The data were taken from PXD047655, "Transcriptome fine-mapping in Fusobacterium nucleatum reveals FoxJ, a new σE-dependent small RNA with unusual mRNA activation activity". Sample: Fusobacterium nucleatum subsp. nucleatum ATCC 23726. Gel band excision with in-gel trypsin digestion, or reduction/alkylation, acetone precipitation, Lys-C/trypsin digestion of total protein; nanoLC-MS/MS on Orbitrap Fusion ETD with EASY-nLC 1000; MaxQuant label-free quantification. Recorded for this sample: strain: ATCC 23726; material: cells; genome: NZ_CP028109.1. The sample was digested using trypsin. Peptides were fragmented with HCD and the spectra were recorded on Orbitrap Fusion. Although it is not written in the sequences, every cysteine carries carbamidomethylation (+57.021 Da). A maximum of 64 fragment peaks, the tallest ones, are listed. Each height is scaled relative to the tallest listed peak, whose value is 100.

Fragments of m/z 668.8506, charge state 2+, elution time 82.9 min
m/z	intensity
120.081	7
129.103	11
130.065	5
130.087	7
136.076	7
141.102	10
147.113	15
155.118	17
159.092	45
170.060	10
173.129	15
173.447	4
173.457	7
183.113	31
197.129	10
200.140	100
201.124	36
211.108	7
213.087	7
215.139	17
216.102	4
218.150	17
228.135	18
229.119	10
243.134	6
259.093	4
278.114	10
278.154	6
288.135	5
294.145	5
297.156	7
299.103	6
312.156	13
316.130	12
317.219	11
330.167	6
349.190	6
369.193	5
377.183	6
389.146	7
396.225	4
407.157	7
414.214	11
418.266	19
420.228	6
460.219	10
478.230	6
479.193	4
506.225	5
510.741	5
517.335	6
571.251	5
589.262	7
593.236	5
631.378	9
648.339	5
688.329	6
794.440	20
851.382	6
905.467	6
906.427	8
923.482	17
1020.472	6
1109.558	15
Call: NLWEYNVTVAK (prob. 99%)
Formula: C62H93N15O18; Monoisotopic mass: 1335.6823 Da; Mass error: +3.2 ppm; Bond coverage: 9 of 10; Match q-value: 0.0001; Protein: DUF4015 domain-containing protein (HMPREF0397_1175, D5RD90); Organism: Fusobacterium nucleatum; Observed mass: 1335.687 Da; Order taken from the database: N1-L2
Explained peaks:
| m/z | ion |
|---|---|
| 147.113 | y1+ |
| 218.150 | y2+ |
| 317.219 | y3+ |
| 418.266 | y4+ |
| 517.335 | y5+ |
| 631.378 | y6+ |
| 794.440 | y7+ |
| 923.482 | y8+ |
| 1109.558 | y9+ |
| 228.135 | b2+ |
| 414.214 | b3+ |
| 1020.472 | b8+ |
| 129.103 | y1-H2O+ |
| 130.087 | y1-NH3+ |
| 201.124 | y2-NH3+ |
| 905.467 | y8-H2O+ |
| 211.108 | b2-NH3+ |
| 200.140 | a2+ |
| 278.114 | internal-YN |
| 288.135 | internal-WE-CO |
| 316.130 | internal-WE |
| 377.183 | internal-YNV |
| 389.146 | internal-EYN-H2O |
| 407.157 | internal-EYN |
| 478.230 | internal-YNVT |
| 479.193 | internal-WEY |
| 506.225 | internal-EYNV |
| 593.236 | internal-WEYN |
| 136.076 | immonium Y |
| 159.092 | immonium W |